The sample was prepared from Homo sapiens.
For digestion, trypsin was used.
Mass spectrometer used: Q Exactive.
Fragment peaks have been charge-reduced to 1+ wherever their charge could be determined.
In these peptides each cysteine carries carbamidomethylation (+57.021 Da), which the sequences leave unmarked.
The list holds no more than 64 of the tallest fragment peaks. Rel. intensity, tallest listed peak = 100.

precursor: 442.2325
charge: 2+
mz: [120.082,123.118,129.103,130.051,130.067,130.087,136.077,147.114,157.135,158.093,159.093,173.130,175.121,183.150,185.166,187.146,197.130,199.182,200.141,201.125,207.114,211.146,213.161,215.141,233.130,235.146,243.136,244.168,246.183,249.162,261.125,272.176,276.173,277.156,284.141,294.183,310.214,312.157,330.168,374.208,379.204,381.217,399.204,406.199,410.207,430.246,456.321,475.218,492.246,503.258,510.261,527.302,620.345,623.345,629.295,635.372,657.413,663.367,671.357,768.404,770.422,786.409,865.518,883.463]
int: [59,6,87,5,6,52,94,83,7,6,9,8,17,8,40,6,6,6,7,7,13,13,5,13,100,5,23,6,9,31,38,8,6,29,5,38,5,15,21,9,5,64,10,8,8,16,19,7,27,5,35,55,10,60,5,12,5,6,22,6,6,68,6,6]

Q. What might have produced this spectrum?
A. PYLESFK
Estimated probability: 99%

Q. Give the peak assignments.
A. 120.082 imm F | 129.103 y1-H2O | 130.087 y1-NH3 | 136.077 imm Y | 147.114 y1 | 215.141 internal LE-CO | 233.130 a2 | 243.136 internal LE | 261.125 b2 | 276.173 y2-H2O | 277.156 y2-NH3 | 294.183 y2 | 312.157 internal LES-H2O | 330.168 internal LES | 374.208 b3 | 381.217 y3 | 406.199 internal YLE | 492.246 y4-H2O | 503.258 b4 | 510.261 y4 | 623.345 y5 | 768.404 y6-H2O | 786.409 y6 | 883.463 precursor

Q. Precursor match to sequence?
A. The theoretical m/z is 442.2316, which gives an error of +2.0 ppm.